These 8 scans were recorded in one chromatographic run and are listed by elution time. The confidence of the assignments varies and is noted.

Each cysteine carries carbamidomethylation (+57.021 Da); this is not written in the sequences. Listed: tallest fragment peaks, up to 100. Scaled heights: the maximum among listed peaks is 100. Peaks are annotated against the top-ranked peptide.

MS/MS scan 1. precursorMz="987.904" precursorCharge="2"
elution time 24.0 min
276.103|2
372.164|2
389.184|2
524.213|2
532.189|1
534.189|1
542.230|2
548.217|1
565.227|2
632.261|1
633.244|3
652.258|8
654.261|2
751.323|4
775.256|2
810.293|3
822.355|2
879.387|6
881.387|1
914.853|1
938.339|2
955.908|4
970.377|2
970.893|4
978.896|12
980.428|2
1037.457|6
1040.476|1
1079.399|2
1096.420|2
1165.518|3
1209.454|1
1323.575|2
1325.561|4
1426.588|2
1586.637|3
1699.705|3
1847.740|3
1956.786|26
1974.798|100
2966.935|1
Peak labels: 1974.798: p, 978.896: p-H2O^2, 652.258: y5, 1037.457: y10, 879.387: y8, 955.908: p-CH4SO^2, 1325.561: y12, 751.323: y6, 1586.637: y14, 1165.518: y11, 1699.705: y15, 633.244: b5-NH3, 810.293: b6, 980.428: y9, 372.164: b3-NH3, 276.103: b2, 1426.588: y13, 654.261: y12-H2O^2, 822.355: y7, 565.227: y4, 938.339: b7, 389.184: b3, 1079.399: b9-NH3, 1096.420: b9, 532.189: b4-NH3, 914.853: y16-H2O^2, 632.261: b5-H2O
Peptide: QM[+15.9949]LCTCQGTGAVSCEEK
Estimated confidence: confident, 99%
Other candidates: none close
PTMs: oxidation on M2 | Formula: C75H127N23O31S4

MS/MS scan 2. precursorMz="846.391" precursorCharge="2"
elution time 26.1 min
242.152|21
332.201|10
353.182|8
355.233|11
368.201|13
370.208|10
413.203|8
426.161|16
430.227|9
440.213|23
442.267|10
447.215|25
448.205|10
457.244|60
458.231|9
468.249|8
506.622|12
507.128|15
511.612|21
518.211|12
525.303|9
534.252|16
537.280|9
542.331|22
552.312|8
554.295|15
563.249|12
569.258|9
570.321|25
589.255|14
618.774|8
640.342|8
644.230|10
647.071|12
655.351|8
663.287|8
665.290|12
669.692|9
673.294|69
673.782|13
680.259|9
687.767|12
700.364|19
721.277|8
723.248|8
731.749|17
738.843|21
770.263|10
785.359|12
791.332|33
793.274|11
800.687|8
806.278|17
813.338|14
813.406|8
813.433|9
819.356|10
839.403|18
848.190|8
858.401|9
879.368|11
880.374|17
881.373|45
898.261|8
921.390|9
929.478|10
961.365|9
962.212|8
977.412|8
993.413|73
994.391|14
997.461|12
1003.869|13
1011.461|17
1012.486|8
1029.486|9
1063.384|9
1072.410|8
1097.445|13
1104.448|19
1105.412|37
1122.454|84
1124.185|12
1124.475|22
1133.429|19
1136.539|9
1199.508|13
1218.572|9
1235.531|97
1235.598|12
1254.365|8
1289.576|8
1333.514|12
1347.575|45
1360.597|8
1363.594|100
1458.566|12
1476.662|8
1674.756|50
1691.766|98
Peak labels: 1363.594: y12, 1691.766: p, 1235.531: y11, 1122.454: y10, 993.413: y9, 673.294: y12-H2O^2, 457.244: b5, 1105.412: y10-NH3, 447.215: y4, 570.321: b6, 440.213: b5-NH3, 542.331: a6, 738.843: y13^2, 1104.448: y10-H2O, 1011.461: b10-H2O, 534.252: y5, 673.782: y12-NH3^2, 879.368: y8, 355.233: LQI internal, 370.208: GALQ internal, 1029.486: b10, 663.287: y6, 813.406: b8, 1360.597: b13, 1476.662: y13, 552.312: b6-H2O
Peptide: SGALQIENSEESDQGK
Estimated confidence: confident, 99%
Other candidates: none close
PTMs: none | Formula: C67H110N20O31

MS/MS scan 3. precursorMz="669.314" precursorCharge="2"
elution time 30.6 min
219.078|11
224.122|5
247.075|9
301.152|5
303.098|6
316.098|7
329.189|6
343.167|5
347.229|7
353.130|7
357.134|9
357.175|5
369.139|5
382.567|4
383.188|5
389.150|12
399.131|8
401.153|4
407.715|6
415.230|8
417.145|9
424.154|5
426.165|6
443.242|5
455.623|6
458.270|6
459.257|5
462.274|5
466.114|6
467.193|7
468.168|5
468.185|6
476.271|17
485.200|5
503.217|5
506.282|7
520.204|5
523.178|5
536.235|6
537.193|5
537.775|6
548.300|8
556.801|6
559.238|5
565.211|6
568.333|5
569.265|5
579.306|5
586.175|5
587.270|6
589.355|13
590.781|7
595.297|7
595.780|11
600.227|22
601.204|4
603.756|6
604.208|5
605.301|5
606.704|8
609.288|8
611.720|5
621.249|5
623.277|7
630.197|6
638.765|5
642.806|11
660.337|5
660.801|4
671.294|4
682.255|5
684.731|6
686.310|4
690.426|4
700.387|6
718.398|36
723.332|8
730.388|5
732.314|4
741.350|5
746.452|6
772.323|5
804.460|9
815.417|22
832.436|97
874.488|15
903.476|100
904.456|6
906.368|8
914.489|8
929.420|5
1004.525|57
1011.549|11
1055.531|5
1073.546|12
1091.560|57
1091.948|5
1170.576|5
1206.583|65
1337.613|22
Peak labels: 903.476: y8, 832.436: y7, 1206.583: y11, 1004.525: y9, 1091.560: y10, 718.398: y6, 815.417: y7-NH3, 476.271: y4, 589.355: y5, 1073.546: y10-H2O, 219.078: a2, 247.075: b2, 417.145: b4-H2O, 347.229: y3, 316.098: b3-H2O, 407.715: y7-H2O^2, 700.387: y6-H2O, 443.242: y8-H2O^2, 357.175: NEI internal, 660.801: p-NH3^2
Peptide: MDSTANEIETVK
Estimated confidence: confident, 99%
Other candidates: none close
PTMs: none | Formula: C54H92N14O23S

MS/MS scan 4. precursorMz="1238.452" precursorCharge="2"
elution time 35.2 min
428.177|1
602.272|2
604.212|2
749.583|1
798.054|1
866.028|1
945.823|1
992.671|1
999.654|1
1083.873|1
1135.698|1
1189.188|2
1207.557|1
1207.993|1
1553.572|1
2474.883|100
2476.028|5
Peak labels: 602.272: y5, 1553.572: y13
Peptide: WGMGMCAELCSNDSDCPNDEK
Estimated confidence: tentative, 60%
Other candidates: none close

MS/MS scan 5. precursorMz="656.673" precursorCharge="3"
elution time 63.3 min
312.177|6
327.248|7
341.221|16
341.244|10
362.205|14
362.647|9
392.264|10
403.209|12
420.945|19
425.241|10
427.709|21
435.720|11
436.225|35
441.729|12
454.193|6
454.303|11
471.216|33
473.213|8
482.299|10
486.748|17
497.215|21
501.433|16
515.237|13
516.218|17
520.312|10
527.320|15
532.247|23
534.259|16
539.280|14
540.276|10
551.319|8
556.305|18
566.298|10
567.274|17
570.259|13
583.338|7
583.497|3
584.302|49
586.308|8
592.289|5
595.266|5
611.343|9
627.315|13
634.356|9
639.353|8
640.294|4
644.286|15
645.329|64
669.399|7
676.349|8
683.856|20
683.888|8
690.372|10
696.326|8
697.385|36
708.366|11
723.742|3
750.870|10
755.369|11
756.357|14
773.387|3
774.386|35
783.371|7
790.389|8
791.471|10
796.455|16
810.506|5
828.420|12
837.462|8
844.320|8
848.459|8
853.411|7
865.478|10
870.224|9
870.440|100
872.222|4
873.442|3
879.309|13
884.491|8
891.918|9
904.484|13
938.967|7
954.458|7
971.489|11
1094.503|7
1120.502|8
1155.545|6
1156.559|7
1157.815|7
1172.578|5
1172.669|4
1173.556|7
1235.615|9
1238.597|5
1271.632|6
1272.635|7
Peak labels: 870.440: y7, 645.329: y5, 584.302: b5, 697.385: b6, 471.216: b4, 532.247: y4, 683.856: y12-H2O^2, 556.305: a5, 567.274: b5-NH3, 796.455: b7, 534.259: y9-H2O^2, 756.357: y6-NH3, 627.315: y5-H2O, 435.720: y7^2, 971.489: y8, 454.303: INLI internal, 566.298: b5-H2O, 865.478: b8-H2O, 696.326: PQIENN internal, 954.458: y8-NH3, 1272.635: y11 iso1, 853.411: y7-NH3, 1155.545: y10-NH3, 454.193: b4-NH3, 1271.632: y11, 773.387: y6
Peptide: ENINLIVSNTPQIENNR
Estimated confidence: confident, 99%
Other candidates: none close
PTMs: none | Formula: C82H138N26O30

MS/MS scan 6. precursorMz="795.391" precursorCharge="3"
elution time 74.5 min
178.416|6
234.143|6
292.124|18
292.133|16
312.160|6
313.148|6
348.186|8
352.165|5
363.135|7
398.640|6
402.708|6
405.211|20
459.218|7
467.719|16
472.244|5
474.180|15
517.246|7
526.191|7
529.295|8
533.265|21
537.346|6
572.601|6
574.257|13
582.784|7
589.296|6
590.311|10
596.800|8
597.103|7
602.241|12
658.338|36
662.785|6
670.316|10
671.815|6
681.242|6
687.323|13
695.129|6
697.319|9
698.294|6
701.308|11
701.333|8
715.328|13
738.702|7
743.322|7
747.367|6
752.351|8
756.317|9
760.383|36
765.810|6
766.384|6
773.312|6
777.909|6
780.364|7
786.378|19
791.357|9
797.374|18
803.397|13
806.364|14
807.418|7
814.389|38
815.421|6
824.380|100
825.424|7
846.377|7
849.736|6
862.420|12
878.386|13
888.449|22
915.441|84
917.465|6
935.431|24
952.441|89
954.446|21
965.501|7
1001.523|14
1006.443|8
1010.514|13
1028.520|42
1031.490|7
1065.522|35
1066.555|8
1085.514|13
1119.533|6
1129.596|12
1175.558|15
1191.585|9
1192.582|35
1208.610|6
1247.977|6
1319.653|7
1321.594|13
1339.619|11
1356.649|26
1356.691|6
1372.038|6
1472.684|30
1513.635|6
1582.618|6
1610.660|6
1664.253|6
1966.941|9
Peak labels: 824.380: y7, 952.441: y8, 915.441: b8, 1028.520: b9, 658.338: b6, 760.383: y7-CH4SO, 1065.522: y9, 1192.582: p^2, 1356.649: y11, 533.265: y9^2, 405.211: QIY internal, 467.719: y8-H2O^2, 1175.558: y10-H2O, 474.180: SQEE internal, 1001.523: y9-CH4SO, 806.364: y7-H2O, 1010.514: b9-H2O, 1085.514: y18^2, 1339.619: y11-NH3, 670.316: y11-NH3^2, 590.311: y5, 1191.585: b10, 348.186: y3, 529.295: b5, 459.218: y4-H2O, 363.135: QSM[+15.9949] internal, 1319.653: b11
Peptide: TIVSQEEQIYQLQSM[+15.9949]LESNK
Estimated confidence: confident, 99%
Other candidates: none close
PTMs: oxidation on M15 | Formula: C101H166N26O38S

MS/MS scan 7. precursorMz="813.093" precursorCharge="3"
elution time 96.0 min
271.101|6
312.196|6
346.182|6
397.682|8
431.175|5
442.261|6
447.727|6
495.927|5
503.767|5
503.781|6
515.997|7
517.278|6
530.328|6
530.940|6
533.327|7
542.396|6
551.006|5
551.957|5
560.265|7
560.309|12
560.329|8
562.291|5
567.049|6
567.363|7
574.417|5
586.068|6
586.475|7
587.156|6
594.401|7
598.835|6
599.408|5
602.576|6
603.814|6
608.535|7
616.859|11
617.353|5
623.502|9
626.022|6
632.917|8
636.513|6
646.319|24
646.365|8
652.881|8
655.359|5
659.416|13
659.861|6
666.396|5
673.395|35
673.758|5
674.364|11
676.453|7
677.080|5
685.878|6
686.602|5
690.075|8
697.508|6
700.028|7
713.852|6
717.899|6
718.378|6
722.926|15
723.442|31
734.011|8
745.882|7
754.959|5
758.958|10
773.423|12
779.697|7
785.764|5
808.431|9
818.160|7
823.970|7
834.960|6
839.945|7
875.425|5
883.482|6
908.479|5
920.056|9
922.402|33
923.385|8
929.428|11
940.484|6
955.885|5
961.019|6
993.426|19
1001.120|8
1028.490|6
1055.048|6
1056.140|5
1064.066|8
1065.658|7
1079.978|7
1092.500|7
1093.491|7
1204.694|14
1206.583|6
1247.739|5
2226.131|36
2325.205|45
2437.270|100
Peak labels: 2437.270: p, 673.395: b12^2, 922.402: y8, 646.319: y6, 993.426: y9, 722.926: b13^2, 560.309: b10^2, 616.859: b11^2, 929.428: y9-CH4SO, 1092.500: y10, 940.484: y17^2, 517.278: y5, 1055.048: y19-NH3^2, 961.019: b17^2, 312.196: b3, 503.767: b9^2, 908.479: y17-CH4SO^2
Peptide: LPTFVDVPHLLLVAEM[+15.9949]EGVEGR
Estimated confidence: fairly confident, 90%
Other candidates: none close
PTMs: oxidation on M16 | Formula: C110H177N27O33S

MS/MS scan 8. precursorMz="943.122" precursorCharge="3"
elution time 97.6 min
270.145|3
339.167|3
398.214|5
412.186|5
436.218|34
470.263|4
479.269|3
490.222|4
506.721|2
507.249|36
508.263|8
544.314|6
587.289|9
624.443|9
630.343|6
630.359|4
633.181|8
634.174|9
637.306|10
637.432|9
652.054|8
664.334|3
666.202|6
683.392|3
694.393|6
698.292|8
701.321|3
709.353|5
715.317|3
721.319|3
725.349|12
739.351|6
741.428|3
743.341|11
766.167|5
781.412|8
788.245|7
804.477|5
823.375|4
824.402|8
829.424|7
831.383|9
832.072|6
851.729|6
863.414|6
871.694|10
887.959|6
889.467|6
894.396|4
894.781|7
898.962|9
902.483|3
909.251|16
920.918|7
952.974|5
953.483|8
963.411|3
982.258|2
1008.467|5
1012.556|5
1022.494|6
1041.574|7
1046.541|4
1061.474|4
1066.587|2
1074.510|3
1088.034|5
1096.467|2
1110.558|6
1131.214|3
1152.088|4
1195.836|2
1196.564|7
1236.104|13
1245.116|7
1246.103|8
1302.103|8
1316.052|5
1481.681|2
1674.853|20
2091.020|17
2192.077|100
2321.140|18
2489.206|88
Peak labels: 2192.077: y19, 2489.206: y22, 507.249: b5, 436.218: b4, 1674.853: y14, 2321.140: y20, 2091.020: y18, 1236.104: y22-H2O^2, 1302.103: y23^2, 953.483: y16^2 iso1, 829.424: y14-NH3^2, 1245.116: y22^2, 1196.564: y21^2, 694.393: y11^2, 952.974: y16^2, 412.186: NPAE internal, 1088.034: y19-NH3^2, 490.222: b5-NH3, 339.167: b3
Peptide: [-17.0265]-QLNPAETGEMVDGDRLEWLFGPLEK
Estimated confidence: fairly confident, 90%
Other candidates: none close
PTMs: cyclisation to pyroglutamate on the N-terminus | Formula: C126H191N31O41S

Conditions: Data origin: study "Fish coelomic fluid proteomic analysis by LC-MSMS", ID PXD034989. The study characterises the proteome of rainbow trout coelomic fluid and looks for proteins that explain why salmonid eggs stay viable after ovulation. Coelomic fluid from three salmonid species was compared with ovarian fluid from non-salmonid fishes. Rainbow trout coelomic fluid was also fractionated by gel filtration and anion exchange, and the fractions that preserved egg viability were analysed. The enzyme used for digestion was trypsin. Instrument for these spectra: timsTOF Pro.